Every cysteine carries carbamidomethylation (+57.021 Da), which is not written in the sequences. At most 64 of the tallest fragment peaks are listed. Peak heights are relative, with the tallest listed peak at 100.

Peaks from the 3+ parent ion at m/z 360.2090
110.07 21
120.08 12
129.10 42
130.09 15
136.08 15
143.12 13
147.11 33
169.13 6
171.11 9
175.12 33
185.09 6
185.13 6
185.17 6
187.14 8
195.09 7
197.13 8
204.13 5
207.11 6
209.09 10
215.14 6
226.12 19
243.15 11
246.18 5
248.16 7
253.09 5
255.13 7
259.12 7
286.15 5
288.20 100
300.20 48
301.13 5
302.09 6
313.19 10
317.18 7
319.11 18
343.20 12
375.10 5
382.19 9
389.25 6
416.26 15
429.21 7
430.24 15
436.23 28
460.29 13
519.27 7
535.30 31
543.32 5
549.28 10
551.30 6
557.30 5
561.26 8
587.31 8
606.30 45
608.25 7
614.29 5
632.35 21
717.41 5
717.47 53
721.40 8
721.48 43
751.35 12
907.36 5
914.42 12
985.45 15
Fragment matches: none made
Sequence: none found
Measured neutral mass: 1077.605 Da

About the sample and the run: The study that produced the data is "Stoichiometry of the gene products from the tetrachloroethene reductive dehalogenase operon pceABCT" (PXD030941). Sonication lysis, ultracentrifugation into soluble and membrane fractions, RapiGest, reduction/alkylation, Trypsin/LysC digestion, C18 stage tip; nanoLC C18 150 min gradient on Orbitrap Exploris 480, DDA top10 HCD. The digest was prepared with trypsin. Acquired on Orbitrap Exploris 480.